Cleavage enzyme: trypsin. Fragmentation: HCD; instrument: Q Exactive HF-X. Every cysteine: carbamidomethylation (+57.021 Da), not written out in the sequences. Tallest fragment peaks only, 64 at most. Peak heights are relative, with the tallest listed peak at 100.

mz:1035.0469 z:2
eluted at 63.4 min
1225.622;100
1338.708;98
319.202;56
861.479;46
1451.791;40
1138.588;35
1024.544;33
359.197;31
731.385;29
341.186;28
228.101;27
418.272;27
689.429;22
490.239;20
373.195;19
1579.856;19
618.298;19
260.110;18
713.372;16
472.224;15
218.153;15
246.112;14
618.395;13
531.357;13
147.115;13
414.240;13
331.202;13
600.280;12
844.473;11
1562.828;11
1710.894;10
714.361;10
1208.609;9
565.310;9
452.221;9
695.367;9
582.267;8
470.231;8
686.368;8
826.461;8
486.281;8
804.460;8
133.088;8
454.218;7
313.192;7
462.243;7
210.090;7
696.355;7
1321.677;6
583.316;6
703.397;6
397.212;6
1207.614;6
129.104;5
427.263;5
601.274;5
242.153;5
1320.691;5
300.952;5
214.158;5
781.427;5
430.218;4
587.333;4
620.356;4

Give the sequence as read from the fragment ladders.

Precursor record: m/z 1035.0469 | charge 2+ | neutral mass 2068.079 Da.

y-ion series, C-terminus onward, starting at 19.018 (water plus a proton):
y1 147.115: +128.097 = K
y2 218.153: +71.038 = A
y3 319.202: +101.049 = T
y4 418.272: +99.070 = V
y5 531.357: +113.085 = L/I
y6 618.395: +87.038 = S
y7 689.429: +71.034 = A
y8 804.460: +115.031 = D
y9 861.479: +57.019 = G
y10 1024.544: +163.065 = Y
y11 1138.588: +114.044 = N
y12 1225.622: +87.034 = S
y13 1338.708: +113.086 = L/I
y14 1451.791: +113.083 = L/I
y15 1579.856: +128.065 = Q
y16 1710.894: +131.038 = M
Last y -> MH+ (whole peptide): 358.19 = a stretch of undetermined residues

b ladder, read from the N-terminal end, beginning with a proton (1.007):
b ion 246.112: +245.105 = a stretch of undetermined residues
b ion 359.197: +113.085 = L/I
b ion 490.239: +131.042 = M
b ion 618.298: +128.059 = Q
b ion 731.385: +113.087 = L/I
b ion 844.473: +113.088 = L/I
b ion 1208.609: +364.136 = a stretch of undetermined residues

Partial sequence: [245.105 Da]LMQLLSNYGDASLVTAK. Leu and Ile weigh the same, so both are written L.

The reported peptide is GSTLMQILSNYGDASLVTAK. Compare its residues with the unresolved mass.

- GST: calculated 245.101, observed 245.105
The whole peptide comes to 2068.051 Da, against 2068.079 measured.

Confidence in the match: 0.99
Fragment matches: 1225.62: y12; 1338.71: y13; 319.20: y3; 861.48: y9; 1451.79: y14; 1138.59: y11; 1024.54: y10; 359.20: b4; 731.39: b7; 341.19: b4-H2O; 228.10: b3-H2O; 418.27: y4; 689.43: y7; 490.24: b5; 373.20: int LMQ; 1579.86: y15; 618.30: b6; 260.11: int MQ; 713.37: b7-H2O; 472.22: b5-H2O; 218.15: y2; 246.11: b3; 618.40: y6; 531.36: y5; 147.12: y1; 331.20: a4; 844.47: b8; 1562.83: y15-NH3; 1710.89: y16; 714.36: b7-NH3; 1208.61: b11; 826.46: b8-H2O; 486.28: int LMQI; 804.46: y8; 462.24: a5; 1321.68: y13-NH3; 1207.61: y12-H2O; 129.10: y1-H2O; 601.27: b6-NH3; 242.15: int QI; 1320.69: y13-H2O; 214.16: int QI-CO; 781.43: y15-H2O++